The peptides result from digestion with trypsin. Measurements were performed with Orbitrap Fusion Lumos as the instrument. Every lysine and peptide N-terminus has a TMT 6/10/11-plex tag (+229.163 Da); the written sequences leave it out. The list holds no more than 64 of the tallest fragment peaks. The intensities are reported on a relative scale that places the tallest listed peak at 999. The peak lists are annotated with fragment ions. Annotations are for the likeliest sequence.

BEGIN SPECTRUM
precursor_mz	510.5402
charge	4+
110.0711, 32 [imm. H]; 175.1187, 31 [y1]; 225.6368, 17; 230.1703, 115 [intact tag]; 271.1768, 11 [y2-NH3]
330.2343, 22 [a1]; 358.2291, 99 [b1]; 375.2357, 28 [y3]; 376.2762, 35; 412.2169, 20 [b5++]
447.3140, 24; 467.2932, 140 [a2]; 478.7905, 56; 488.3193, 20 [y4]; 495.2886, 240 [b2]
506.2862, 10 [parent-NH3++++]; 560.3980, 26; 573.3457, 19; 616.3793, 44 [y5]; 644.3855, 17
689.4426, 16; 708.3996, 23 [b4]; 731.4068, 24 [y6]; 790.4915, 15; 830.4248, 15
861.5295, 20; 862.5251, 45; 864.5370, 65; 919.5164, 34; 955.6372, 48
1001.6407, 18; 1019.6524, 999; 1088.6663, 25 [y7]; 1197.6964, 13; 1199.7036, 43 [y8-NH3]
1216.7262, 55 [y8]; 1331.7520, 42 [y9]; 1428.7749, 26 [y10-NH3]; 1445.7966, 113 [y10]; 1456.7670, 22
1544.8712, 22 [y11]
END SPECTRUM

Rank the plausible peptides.
QHVNDQKDQLSLR (confidence 99%)